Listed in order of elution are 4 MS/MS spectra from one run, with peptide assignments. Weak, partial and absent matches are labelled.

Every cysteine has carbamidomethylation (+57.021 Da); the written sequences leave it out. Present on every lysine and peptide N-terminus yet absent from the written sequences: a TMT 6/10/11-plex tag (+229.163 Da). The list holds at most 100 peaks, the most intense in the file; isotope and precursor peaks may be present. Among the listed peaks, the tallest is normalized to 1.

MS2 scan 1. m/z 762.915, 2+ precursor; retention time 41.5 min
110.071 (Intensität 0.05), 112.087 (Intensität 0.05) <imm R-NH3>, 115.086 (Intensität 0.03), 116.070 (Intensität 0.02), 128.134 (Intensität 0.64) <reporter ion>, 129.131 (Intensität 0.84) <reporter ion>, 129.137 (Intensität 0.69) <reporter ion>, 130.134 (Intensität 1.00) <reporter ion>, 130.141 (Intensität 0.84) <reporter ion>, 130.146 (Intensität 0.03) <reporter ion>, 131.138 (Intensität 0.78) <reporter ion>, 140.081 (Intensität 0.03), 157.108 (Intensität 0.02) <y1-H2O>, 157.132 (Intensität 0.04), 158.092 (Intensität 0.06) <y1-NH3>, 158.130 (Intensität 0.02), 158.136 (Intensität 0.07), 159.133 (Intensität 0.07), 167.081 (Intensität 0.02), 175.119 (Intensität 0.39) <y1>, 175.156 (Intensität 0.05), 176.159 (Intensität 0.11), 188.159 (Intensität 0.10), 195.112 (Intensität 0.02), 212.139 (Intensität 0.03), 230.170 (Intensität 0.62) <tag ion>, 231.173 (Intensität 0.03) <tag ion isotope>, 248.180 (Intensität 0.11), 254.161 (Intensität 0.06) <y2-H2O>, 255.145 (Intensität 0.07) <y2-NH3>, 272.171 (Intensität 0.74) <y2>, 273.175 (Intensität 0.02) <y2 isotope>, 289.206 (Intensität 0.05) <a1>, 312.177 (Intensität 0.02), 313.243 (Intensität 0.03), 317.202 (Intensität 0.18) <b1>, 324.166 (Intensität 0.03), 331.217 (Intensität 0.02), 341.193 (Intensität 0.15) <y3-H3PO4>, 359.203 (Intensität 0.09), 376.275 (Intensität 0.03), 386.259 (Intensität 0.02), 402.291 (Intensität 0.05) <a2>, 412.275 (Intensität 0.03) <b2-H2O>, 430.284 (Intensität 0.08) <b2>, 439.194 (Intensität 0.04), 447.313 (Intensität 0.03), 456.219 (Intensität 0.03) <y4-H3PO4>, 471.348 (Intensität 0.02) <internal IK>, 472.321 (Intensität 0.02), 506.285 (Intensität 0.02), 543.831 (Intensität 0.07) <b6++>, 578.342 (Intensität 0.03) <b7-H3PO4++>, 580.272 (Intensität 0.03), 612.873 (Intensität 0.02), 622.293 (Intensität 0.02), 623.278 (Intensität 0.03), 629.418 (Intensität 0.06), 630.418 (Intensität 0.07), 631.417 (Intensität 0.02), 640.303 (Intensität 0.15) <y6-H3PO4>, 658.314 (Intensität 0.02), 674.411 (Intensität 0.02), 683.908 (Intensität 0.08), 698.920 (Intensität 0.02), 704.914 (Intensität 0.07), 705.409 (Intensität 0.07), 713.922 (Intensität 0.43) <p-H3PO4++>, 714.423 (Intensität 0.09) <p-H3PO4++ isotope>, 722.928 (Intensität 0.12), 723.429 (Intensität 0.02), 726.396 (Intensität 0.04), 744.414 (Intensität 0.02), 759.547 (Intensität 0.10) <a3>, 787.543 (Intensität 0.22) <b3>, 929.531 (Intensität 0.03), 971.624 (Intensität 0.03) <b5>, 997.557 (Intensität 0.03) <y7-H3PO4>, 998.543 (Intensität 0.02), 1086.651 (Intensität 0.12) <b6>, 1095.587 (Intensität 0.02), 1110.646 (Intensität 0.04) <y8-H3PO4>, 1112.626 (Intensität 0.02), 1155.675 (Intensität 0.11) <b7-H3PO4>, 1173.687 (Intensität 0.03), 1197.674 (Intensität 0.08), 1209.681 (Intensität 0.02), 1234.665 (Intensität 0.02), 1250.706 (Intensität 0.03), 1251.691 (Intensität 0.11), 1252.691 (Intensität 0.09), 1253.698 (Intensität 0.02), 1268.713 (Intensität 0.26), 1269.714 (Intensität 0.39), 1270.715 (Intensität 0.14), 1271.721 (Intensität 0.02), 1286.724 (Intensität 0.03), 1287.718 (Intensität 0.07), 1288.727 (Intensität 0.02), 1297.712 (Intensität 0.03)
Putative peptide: SIKPSDS(+79.97)PR (confidence 0.99)

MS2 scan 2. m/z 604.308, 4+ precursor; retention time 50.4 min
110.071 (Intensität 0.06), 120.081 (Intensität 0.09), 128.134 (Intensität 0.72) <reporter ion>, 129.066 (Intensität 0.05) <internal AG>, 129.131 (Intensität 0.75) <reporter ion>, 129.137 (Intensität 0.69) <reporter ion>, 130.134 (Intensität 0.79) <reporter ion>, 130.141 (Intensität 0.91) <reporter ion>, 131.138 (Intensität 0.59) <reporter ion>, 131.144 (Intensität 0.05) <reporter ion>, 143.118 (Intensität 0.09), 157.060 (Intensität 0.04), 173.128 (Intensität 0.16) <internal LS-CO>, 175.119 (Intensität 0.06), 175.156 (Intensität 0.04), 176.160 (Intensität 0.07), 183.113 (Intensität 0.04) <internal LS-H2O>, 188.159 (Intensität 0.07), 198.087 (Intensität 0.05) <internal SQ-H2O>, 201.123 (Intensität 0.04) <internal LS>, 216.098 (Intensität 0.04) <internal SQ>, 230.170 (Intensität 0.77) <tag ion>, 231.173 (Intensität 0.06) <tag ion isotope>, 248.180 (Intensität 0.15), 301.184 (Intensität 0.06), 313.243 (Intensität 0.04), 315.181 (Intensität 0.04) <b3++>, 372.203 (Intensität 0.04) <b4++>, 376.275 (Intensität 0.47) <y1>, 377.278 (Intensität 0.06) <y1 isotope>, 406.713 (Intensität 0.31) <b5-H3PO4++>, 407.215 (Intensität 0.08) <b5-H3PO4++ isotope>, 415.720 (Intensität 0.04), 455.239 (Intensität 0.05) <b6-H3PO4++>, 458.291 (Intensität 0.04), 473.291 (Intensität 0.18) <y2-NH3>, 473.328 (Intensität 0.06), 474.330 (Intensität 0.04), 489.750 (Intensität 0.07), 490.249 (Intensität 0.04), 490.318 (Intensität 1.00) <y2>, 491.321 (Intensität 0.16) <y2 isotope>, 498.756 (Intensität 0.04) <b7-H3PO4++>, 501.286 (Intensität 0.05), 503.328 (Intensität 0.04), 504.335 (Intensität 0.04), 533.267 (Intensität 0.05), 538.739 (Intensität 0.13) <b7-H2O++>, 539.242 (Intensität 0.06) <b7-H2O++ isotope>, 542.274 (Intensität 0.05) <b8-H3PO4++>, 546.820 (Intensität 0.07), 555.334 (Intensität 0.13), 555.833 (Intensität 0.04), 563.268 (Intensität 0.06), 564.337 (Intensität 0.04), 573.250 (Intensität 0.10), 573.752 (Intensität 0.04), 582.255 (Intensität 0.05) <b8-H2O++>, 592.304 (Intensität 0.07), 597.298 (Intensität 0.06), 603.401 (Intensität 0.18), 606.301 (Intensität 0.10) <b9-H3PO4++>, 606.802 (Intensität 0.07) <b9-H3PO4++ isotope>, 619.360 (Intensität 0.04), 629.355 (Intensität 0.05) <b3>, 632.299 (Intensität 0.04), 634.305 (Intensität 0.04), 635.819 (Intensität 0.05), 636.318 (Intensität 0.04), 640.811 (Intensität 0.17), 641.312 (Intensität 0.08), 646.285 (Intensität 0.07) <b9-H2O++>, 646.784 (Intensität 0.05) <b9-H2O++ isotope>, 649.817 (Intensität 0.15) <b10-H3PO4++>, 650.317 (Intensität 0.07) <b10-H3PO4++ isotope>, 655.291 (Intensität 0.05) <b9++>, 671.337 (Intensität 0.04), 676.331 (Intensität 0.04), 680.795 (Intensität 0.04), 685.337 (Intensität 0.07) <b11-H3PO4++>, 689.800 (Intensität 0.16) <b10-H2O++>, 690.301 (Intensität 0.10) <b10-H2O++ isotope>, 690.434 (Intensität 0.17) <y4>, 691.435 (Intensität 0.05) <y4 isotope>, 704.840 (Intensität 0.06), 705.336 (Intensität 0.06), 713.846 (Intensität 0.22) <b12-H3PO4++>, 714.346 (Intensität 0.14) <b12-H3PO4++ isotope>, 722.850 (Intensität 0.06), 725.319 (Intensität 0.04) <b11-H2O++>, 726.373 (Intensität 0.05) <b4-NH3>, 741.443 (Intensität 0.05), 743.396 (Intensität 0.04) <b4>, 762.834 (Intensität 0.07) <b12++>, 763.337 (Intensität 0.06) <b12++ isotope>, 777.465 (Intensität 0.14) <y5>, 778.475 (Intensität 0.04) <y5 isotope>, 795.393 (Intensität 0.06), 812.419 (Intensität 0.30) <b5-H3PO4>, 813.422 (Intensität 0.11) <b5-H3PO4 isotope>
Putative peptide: NRENS(+79.97)PSSQSAGLSSINK (confidence 0.98)

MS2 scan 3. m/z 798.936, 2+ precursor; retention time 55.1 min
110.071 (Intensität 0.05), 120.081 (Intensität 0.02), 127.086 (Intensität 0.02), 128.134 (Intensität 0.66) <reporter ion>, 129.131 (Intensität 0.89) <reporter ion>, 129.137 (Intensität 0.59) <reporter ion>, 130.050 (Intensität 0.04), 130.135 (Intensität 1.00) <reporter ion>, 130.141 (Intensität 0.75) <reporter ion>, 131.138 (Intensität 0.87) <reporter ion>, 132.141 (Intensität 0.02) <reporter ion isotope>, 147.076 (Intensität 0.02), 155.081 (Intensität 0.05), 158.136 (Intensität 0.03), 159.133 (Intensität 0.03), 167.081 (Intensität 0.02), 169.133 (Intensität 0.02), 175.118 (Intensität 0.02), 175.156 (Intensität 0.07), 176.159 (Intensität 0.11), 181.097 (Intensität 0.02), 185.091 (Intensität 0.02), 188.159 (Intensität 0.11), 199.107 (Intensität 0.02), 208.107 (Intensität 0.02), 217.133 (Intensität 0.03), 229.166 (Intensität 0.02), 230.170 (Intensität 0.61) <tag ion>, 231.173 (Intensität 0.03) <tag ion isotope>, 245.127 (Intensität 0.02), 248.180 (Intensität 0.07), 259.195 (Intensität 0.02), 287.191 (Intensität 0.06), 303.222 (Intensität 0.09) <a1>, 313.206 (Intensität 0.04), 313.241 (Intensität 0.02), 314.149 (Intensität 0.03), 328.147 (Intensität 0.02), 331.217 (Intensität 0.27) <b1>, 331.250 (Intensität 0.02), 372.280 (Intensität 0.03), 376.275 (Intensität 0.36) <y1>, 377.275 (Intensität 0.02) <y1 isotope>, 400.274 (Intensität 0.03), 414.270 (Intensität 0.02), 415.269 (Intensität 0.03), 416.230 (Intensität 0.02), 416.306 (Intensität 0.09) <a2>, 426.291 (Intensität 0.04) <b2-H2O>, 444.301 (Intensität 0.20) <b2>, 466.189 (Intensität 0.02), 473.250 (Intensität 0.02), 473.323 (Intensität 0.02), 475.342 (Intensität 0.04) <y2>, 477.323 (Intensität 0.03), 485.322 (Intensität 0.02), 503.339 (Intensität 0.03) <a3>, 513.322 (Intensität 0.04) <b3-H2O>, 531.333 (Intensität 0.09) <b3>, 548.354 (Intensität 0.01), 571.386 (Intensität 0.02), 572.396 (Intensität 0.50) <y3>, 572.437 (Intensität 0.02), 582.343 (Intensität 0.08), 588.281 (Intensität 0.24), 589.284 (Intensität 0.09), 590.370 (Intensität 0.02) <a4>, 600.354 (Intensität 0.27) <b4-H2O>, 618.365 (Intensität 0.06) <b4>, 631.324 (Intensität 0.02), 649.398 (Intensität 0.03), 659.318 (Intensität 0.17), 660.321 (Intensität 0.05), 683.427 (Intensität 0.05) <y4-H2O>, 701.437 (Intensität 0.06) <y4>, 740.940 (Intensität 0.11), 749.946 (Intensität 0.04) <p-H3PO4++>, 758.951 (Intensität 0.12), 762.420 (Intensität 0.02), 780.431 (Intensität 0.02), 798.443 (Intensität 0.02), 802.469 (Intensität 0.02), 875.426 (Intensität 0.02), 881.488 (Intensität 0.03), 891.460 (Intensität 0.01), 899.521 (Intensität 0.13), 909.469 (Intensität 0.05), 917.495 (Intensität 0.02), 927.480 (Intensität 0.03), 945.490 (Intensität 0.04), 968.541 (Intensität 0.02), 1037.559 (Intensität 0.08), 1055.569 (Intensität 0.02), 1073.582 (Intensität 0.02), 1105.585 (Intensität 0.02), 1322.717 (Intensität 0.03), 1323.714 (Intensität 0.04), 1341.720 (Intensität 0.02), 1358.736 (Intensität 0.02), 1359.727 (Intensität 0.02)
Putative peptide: TLSSPT(+79.97)EPVK (confidence 0.65) / TLSS(+79.97)PTEPVK (confidence 0.30)
The doubt is over which residue is modified.

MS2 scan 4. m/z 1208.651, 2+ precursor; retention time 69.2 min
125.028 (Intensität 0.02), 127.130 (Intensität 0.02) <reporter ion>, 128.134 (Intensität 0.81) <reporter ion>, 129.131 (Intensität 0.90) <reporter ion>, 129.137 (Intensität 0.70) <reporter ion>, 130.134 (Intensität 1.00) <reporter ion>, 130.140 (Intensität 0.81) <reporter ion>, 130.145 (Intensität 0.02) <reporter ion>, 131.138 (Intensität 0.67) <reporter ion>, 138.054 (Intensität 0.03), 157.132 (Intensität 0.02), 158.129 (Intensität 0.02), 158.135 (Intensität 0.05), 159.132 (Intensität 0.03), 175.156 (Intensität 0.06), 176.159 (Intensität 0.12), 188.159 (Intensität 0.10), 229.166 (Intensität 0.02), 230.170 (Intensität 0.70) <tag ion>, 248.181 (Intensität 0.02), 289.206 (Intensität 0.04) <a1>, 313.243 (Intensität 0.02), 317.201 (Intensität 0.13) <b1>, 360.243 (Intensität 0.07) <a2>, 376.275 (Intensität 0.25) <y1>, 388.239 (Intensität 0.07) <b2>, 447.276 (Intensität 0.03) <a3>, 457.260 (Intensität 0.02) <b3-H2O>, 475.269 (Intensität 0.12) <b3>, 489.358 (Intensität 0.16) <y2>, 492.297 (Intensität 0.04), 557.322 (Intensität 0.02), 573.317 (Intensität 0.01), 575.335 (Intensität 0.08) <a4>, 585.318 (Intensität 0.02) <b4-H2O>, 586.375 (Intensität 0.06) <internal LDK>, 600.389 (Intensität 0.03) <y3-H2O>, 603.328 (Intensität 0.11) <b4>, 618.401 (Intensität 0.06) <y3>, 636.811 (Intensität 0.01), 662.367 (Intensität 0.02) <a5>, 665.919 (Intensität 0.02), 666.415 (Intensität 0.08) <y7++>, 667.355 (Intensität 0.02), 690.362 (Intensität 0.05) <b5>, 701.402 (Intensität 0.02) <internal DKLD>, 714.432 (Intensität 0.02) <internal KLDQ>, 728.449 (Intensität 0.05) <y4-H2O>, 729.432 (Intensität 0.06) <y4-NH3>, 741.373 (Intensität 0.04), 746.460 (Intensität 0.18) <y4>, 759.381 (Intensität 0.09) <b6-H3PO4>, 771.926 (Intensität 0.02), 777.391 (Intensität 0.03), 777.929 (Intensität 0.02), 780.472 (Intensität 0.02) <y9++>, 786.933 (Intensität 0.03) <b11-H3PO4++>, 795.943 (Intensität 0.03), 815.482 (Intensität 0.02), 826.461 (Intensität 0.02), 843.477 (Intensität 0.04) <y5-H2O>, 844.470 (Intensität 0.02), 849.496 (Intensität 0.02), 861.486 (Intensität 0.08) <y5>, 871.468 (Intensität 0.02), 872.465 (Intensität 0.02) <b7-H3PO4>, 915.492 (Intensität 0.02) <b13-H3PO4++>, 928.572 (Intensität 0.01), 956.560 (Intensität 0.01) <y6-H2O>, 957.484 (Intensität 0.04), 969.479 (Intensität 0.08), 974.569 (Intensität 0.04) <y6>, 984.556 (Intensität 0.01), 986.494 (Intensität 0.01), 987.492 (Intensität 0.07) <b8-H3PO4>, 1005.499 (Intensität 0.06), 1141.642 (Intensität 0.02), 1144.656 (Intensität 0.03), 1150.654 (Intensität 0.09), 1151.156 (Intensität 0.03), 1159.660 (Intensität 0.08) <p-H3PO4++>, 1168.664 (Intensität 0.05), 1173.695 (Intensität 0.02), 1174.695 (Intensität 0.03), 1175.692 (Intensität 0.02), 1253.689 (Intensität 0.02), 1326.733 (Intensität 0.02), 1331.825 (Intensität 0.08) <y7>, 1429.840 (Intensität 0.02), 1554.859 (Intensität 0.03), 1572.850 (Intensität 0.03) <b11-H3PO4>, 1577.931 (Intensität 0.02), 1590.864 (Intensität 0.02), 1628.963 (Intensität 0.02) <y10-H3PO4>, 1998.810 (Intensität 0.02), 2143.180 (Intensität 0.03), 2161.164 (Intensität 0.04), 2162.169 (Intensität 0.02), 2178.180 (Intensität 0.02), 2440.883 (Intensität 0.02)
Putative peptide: SASQSS(+79.97)LDKLDQELK (confidence 0.99)

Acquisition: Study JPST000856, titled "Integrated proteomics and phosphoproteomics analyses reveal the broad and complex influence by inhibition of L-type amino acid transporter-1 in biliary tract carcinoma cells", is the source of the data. The biological material was derived from Homo sapiens. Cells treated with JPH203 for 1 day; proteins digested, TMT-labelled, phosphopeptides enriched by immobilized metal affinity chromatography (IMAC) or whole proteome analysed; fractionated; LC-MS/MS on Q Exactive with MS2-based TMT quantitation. Recorded for this sample: strain: KKU-100; material: biliary tract cancer cells; extract: IMAC phosphopeptide enrichment. Digestion was done with trypsin. Which instrument? Q Exactive.